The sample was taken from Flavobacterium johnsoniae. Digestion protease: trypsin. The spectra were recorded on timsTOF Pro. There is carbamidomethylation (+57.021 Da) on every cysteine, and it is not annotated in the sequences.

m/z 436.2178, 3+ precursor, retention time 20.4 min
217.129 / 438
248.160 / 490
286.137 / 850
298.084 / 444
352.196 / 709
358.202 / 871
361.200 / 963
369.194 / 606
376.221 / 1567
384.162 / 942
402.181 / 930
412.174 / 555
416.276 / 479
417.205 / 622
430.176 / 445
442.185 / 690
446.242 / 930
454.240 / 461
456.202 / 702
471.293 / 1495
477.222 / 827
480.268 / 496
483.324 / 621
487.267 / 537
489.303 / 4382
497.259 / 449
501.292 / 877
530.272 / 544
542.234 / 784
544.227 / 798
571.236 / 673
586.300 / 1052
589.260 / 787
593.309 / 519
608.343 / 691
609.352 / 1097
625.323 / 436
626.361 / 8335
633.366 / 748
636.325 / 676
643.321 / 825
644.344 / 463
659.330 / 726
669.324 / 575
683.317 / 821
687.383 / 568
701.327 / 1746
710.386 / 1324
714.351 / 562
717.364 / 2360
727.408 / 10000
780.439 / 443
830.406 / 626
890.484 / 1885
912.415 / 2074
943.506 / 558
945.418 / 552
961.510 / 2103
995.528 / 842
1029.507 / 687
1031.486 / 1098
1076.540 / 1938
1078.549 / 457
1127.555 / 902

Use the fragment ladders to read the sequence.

At charge 3+, a precursor m/z of 436.2178 gives a neutral mass of 1305.632 Da.

y ladder from the C-terminus, baseline water + proton = 19.018:
y2 248.160: +229.142 = a gap (could be K + T, in either order)
y3 376.221: +128.061 = Q
y4 489.303: +113.082 = L/I
y5 626.361: +137.058 = H
y6 727.408: +101.047 = T
y7 890.484: +163.076 = Y
y8 961.510: +71.026 = A
y9 1076.540: +115.030 = D
Delta mass, final y ion to intact peptide (MH+): 230.10 = a gap (could be E + T, or M + V, in either order)

Result: <gap 230.10>DAYTHLQ<gap 229.142>, incomplete where a mass is shown. Leu and Ile weigh the same, so both are written L.

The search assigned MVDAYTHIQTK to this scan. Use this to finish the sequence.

MV weighs 230.109, for the gap of 230.10.
TK weighs 229.143, for the gap of 229.142.
The peptide's calculated mass is 1305.639 Da.

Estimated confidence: 0.99
Peaks accounted for:
y2+ 248.16
internal VDA 286.14
internal THI 352.20
y3+ 376.22
y4-H2O+ 471.29
y4+ 489.30
y5-H2O+ 608.34
y5+ 626.36
y6-NH3+ 710.39
y6+ 727.41
y7+ 890.48
y8-H2O+ 943.51
y8+ 961.51
y9+ 1076.54